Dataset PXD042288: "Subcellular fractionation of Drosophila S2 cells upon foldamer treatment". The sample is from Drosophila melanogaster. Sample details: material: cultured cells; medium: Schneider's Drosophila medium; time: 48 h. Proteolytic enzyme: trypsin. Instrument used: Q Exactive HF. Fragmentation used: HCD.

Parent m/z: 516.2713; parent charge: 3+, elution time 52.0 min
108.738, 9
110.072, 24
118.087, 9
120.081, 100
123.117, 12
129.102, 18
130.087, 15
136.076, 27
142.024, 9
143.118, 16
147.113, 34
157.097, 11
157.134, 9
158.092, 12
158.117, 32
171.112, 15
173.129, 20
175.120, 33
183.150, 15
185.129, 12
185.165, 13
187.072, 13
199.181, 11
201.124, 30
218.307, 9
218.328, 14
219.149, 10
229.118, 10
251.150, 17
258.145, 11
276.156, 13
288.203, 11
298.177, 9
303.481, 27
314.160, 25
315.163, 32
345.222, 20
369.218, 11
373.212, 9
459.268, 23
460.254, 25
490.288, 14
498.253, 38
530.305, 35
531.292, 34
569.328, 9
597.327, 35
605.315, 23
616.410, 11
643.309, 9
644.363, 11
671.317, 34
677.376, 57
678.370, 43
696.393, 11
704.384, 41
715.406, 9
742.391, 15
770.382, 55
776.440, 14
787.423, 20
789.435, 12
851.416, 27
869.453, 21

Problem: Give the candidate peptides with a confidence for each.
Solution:
- SPIAEVVM[Oxidation]VDTLEK (0.99)

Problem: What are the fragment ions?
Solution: y1-H2O = 129.10 | y1-NH3 = 130.09 | y1 = 147.11 | a2 = 157.10 | y2-H2O = 258.15 | y2 = 276.16 | b3 = 298.18 | b4 = 369.22 | y4 = 490.29 | b5 = 498.25 | a6 = 569.33 | b6 = 597.33 | y5 = 605.32 | b7 = 696.39 | y6 = 704.38 | y7-CH4SO = 787.42 | y7 = 851.42

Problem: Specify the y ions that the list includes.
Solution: y1, y2, y4, y5, y6 and y7.